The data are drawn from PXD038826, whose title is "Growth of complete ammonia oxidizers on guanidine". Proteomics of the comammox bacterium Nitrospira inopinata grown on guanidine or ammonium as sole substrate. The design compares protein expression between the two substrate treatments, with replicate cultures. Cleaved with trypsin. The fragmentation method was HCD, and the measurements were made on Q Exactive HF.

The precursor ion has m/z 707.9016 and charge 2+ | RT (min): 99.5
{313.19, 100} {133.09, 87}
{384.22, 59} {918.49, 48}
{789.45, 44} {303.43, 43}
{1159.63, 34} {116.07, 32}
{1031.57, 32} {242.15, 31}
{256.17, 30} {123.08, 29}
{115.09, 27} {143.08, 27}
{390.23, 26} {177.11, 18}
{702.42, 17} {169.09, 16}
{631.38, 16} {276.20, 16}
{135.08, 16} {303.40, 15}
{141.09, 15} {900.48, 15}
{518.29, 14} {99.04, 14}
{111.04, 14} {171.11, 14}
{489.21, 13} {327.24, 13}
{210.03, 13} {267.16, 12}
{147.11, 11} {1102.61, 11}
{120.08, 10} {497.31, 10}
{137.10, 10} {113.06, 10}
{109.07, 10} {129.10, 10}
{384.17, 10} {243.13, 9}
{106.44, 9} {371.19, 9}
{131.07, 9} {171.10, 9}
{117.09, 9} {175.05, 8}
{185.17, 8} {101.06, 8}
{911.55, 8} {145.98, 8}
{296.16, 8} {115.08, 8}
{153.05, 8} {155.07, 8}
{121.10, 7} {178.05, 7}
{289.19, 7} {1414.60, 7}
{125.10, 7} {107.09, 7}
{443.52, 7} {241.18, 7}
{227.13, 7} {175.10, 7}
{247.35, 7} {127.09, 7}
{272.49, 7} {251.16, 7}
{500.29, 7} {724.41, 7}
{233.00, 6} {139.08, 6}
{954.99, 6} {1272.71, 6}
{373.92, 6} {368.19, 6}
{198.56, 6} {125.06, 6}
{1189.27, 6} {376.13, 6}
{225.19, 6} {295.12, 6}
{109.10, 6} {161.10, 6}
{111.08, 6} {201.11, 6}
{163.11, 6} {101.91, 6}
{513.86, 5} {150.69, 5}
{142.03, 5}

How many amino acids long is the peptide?
Its length is 14 residues.

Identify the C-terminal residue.
K, that is, lysine.

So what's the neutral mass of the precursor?
1413.789 Da, obtained as 2 × (m/z − 1.00728).

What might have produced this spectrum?
(+43.01)-VIGAIESALQTAAK 90%

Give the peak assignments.
a1 115.09, y1-H2O 129.10, b1 143.08, y1 147.11, IG internal 171.11, LQ internal 242.15, IE internal 243.13, b2 256.17, y3 289.19, b3 313.19, GAIE internal 371.19, b4 384.22, y4 390.23, b5 497.31, y5-H2O 500.29, y5 518.29, y6 631.38, y7 702.42, y8 789.45, y9-H2O 900.48, y9 918.49, y10 1031.57, y11 1102.61, y12 1159.63, y13 1272.71

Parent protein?
Transcription termination/antitermination protein NusA (nusA, A0A0S4KVX4), residues 23 to 36.

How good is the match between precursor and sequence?
Since the calculated m/z is 707.8986, the error works out to +4.2 ppm.

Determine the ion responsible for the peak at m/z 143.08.
m/z 143.08, ion b1, the first residue (V), charge 1+.

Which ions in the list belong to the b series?
b1, b2, b3, b4 and b5.